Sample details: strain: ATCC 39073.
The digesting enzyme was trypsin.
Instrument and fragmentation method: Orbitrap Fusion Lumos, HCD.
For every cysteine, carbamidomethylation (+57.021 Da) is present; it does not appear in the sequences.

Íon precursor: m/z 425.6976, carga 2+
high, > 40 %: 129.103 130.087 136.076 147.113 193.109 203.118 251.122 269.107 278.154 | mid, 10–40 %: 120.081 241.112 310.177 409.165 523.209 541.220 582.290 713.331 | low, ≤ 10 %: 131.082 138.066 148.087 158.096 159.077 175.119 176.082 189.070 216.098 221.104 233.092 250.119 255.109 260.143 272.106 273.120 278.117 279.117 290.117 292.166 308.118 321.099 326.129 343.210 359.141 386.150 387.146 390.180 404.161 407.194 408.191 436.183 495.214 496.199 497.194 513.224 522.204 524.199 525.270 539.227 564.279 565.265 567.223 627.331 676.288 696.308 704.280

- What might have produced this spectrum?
  HMGTNYK, confident

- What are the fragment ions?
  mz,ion
129.103,y1-H2O
130.087,y1-NH3
131.082,int GT-CO
136.076,immonium Y
147.113,y1
159.077,int GT
189.070,int MG
216.098,int TN
241.112,a2
255.109,int GTN-H2O
269.107,b2
272.106,int MGT-H2O
273.120,int GTN
290.117,int MGT
292.166,y2-H2O
308.118,b3-H2O
310.177,y2
326.129,b3
404.161,int MGTN
407.194,y3-NH3
409.165,b4-H2O
436.183,int GTNY
513.224,a5
523.209,b5-H2O
524.199,b5-NH3
525.270,y4
541.220,b5
564.279,y5-H2O
565.265,y5-NH3
582.290,y5
676.288,a6
696.308,y6-NH3
704.280,b6
713.331,y6

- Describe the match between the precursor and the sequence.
  The calculated value is m/z 425.6974, and the resulting error is +0.4 ppm.

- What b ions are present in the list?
  b2, b3, b5 and b6.